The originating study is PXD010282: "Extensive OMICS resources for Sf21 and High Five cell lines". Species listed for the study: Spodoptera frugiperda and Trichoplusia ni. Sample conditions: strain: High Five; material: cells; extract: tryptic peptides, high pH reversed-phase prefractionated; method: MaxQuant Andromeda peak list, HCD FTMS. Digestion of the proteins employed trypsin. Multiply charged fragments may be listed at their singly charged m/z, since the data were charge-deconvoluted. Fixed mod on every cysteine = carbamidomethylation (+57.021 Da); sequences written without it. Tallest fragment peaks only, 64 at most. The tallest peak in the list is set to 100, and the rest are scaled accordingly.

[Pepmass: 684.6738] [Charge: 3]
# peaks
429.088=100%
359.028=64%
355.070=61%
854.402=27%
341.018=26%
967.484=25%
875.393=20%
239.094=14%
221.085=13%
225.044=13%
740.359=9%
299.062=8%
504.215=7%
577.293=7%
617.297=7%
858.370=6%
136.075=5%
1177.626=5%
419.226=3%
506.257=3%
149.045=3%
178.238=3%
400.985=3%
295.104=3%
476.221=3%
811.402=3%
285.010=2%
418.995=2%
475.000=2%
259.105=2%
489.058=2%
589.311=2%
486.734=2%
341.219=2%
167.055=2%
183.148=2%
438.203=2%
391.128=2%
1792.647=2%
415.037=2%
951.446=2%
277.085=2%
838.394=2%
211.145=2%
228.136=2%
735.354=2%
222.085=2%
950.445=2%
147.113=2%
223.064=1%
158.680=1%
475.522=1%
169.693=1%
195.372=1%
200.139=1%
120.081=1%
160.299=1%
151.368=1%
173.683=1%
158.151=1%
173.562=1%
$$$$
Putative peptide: M(+15.99)ENILSGNPLLNYASSGQK
Match confidence: 99%
Calculated monoisotopic mass: 2050.9994 Da
Intensity explained: 28%
Bonds covered: 12 of 18
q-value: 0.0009
Organism: Trichoplusia ni
Neutral mass: 2051.000 Da
Order taken from the database: M1-E2, S6-N8, P9-L10, S16-Q18
Assigned peaks: 136.075 Imm-Y, 147.113 y1, 259.105 internal SGN, 277.085 b2, 341.219 internal NIL, 391.128 b3, 419.226 y4, 476.221 a4, 504.215 b4, 506.257 y5, 577.293 y6, 589.311 y11++, 617.297 b5, 740.359 y7, 854.402 y8, 858.370 b8-NH3, 875.393 b8, 967.484 y9, 1177.626 y11